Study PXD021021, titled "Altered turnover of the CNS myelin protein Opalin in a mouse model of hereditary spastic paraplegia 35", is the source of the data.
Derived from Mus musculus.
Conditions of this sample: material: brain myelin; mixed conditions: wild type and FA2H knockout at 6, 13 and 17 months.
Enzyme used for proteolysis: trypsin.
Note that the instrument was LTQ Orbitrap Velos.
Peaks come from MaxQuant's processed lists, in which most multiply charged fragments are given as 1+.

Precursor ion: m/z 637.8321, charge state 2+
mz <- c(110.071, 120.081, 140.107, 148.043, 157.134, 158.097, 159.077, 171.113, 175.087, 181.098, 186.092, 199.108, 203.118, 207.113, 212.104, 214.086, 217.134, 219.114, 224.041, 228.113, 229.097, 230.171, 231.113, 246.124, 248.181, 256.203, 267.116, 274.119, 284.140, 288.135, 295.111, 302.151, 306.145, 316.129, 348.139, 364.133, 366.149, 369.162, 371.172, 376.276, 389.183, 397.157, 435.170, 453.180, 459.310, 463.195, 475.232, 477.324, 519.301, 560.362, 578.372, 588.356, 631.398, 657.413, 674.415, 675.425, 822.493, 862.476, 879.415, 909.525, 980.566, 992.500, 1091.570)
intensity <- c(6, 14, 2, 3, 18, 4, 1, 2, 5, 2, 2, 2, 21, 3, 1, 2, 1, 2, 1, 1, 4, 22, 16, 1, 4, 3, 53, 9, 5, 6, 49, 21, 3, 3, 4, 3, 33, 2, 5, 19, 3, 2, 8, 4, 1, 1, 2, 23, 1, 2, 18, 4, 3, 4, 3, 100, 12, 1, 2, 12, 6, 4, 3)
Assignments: 376.276 y1 +K[TMT6plex], 477.324 y2 +T, 578.372 y3 +T, 675.425 y4 +P, 822.493 y5 +F, 909.525 y6 +S, 980.566 y7 +A, 295.111 b2 +M[Oxidation]F, 366.149 b3 +A, 453.180 b4 +S, 459.310 y2-H2O, 560.362 y3-H2O, 657.413 y4-H2O, 231.113 b2-CH4SO, 302.151 b3-CH4SO, 348.139 b3-H2O, 389.183 b4-CH4SO, 435.170 b4-H2O, 267.116 a2, 159.077 internal AS, 171.113 internal PT-CO, 181.098 internal PT-H2O, 199.108 internal PT, 219.114 internal FA, 288.135 internal FAS-H2O, 306.145 internal FAS, 120.081 imm F, 230.171 intact tag
Putative peptide: M[Oxidation]FASFPTTK[TMT6plex]
Probability: 90%
Runners-up: none
PTMs: oxidation on M1 and a TMT 6/10/11-plex tag on K9 | Molecular formula: C56[13C]4H92N11[15N]O16S | Calculated monoisotopic mass: 1273.6580 Da | Error: -6.5 ppm | Explained intensity: 76% | Cleavages seen: 7 of 8 | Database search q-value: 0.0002 | Neutral mass: 1273.650 Da | Residues the ladder does not order: M1-F2